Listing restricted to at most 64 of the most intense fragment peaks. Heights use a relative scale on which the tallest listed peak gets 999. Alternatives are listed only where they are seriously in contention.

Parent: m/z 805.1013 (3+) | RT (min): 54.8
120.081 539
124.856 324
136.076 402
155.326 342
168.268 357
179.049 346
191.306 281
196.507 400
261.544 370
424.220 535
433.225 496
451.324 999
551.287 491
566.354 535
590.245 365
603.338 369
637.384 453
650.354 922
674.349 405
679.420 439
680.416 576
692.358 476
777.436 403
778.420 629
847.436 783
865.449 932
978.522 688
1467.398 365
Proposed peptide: (tmtpro)-DMVQSIQVELEAEADK(tmtpro) [99%]
Modifications: a TMTpro tag on the N-terminus and a TMTpro tag on K16
Chemical formula: C91[13C]14H175N21[15N]4O36S
Monoisotopic mass: 2412.2703 Da
Bonds covered: 8 of 15
From protein: DCC-interacting protein 13-beta (Appl2, Q8K3G9)
Taxon: Mus musculus
Order not fixed by the main ion series: D1-M2, Q7-E13
Fragment assignments: 451.324: y1 | 551.287: b2 | 566.354: y2 | 637.384: y3 | 650.354: b3 | 778.420: b4 | 847.436: b5-H2O | 865.449: b5 | 978.522: b6

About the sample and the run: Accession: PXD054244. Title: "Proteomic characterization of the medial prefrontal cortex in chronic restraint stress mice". The sample originates from Mus musculus. The sample: material: medial prefrontal cortex. Digestion protease: trypsin. The mass spectrometer used for acquisition was Orbitrap Fusion Lumos.